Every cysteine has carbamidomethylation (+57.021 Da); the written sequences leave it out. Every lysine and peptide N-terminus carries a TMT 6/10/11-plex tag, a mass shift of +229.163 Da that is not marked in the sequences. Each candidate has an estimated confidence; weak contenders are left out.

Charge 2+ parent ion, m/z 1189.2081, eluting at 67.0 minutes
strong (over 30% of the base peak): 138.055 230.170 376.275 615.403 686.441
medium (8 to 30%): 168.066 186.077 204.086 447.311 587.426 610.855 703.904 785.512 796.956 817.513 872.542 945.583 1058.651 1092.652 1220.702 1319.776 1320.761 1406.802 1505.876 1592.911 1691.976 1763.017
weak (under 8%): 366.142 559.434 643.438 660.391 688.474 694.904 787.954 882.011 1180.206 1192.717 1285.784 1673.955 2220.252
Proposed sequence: KTEQFQVSVSVAPAAK
Certainty: 99%
Modifications: only the fixed ones
Chemical formula: C99[13C]12H184N23[15N]3O30
Error: +1.3 ppm
Bond coverage: 14 of 15
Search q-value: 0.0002
Source protein: Inter-alpha-trypsin inhibitor heavy chain H4 (ITIH4, Q3T052)
Position in protein: 125-140
Peak annotations: 615.403 [y4], 230.170 [intact tag], 686.441 [y5], 376.275 [y1], 447.311 [y2], 1763.017 [b12], 587.426 [b1], 872.542 [y7], 1220.702 [b6], 1319.776 [b7], 1691.976 [b11], 945.583 [b4], 817.513 [b3], 1505.876 [b9], 1592.911 [b10], 1058.651 [y9], 703.904 [b8 2+], 1406.802 [b8], 1092.652 [b5], 785.512 [y6], 796.956 [b10 2+], 787.954 [b10-H2O 2+], 559.434 [a1], 1180.206 [precursor-H2O 2+], 688.474 [b2], 1673.955 [b11-H2O], 882.011 [b12 2+], 694.904 [b8-H2O 2+], 1192.717 [a6], 1285.784 [y11]

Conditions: Biological source: Bos taurus. Sample details: material: serum; time: 12-24 h after calving; mixed groups: retained placenta and physiologic puerperium samples plus pooled internal standard. Protease for the digest: trypsin. Instrument used: Q Exactive.